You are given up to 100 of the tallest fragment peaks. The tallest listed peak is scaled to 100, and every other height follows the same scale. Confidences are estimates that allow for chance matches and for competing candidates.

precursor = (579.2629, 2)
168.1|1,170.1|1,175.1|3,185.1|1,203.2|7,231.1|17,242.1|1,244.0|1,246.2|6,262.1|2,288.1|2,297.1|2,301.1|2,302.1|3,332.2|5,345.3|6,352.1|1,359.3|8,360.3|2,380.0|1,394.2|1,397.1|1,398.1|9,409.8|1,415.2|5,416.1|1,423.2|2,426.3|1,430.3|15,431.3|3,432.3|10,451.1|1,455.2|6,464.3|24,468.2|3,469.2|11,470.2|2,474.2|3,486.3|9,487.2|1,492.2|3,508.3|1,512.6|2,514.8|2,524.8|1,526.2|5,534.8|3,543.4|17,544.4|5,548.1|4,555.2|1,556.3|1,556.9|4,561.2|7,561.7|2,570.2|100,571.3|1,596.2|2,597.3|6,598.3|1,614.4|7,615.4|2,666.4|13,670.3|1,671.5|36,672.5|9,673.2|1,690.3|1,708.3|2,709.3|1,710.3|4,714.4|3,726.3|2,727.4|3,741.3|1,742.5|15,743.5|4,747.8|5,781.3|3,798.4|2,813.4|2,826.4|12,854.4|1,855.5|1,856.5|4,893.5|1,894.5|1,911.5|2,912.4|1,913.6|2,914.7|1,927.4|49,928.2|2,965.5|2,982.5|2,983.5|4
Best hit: TETC(cam)SFSGLR
Confidence: confident
Modified residues: carbamidomethylation on C4
Calculated mass: 1156.5183 Da
Explained intensity: 49%
Bonds covered: 6 of 9
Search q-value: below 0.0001
Neutral mass: 1156.511 Da
Order not shown by the fragments: T1-E2, S5-F6, G8-L9
Assignments: 175.1 [y1 +R], 345.3 [y3 +GL], 432.3 [y4 +S], 666.4 [y6 +SF], 826.4 [y7 +C(cam)], 927.4 [y8 +T], 231.1 [b2 +TE], 332.2 [b3 +T], 492.2 [b4 +C(cam)], 726.3 [b6 +SF], 813.4 [b7 +S], 983.5 [b9 +GL], 415.2 [y4-NH3], 474.2 [b4-H2O], 561.2 [b5-H2O], 203.2 [a2], 464.3 [y8^2 or a4], 570.2 [prec-H2O^2], 416.1 [y4-NH3 13C]

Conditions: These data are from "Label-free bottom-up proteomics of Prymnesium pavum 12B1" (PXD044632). Species sampled: Prymnesium parvum. Recorded for this sample: strain: 12B1; material: lyophilized cell pellet; extract: tryptic peptides (urea/SDS lysate). The digest was prepared with trypsin. Acquired on Orbitrap Fusion with CID. Low-resolution MS/MS; allow 0.5 m/z on fragment masses.